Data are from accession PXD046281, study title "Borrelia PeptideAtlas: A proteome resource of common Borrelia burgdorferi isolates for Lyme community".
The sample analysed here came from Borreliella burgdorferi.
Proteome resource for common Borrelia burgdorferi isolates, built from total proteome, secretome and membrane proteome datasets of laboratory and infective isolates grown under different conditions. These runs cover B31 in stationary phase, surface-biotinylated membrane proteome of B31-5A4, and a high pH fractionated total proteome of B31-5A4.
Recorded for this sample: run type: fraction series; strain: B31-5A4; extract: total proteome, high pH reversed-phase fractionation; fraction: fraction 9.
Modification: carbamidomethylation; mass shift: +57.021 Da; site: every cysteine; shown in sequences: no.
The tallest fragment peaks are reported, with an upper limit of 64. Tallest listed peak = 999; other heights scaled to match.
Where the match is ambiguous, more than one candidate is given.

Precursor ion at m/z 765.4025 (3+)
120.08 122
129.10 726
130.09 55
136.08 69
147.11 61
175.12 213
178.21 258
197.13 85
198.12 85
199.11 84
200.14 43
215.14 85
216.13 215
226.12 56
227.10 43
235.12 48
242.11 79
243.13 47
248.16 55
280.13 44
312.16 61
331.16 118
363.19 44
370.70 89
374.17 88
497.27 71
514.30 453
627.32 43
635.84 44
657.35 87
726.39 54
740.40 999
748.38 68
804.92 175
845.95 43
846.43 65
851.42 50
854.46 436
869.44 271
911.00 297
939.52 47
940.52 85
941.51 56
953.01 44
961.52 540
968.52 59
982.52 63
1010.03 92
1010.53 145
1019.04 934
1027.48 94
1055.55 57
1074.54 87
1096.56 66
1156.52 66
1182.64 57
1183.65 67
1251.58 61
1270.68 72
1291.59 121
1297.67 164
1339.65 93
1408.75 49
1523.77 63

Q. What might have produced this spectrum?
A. (+42.01)-SKDTIVLRGGENIEPEPLER (99%)

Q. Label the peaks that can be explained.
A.
175.12 y1
197.13 internal-TI-H2O
199.11 internal-EP-CO
215.14 internal-TI
227.10 internal-EP
243.13 internal-IE
370.70 y6^2
497.27 y4-NH3
514.30 y4
740.40 y6
748.38 y13^2
804.92 y14^2
845.95 y15-NH3^2
851.42 y7-H2O
854.46 y15^2
869.44 y7
911.00 y16^2
953.01 y17-NH3^2
961.52 y17^2
982.52 y8
1010.03 y18-H2O^2
1010.53 y18-NH3^2
1019.04 y18^2
1096.56 y9
1339.65 y12
1408.75 b13-NH3

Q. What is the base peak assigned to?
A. The signal at m/z 740.40 corresponds to y6, namely the last 6 residues (PEPLER), charge 1+.

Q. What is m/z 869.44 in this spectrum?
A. Assignment for m/z 869.44: y7, i.e. the last 7 residues (EPEPLER), charge 1+.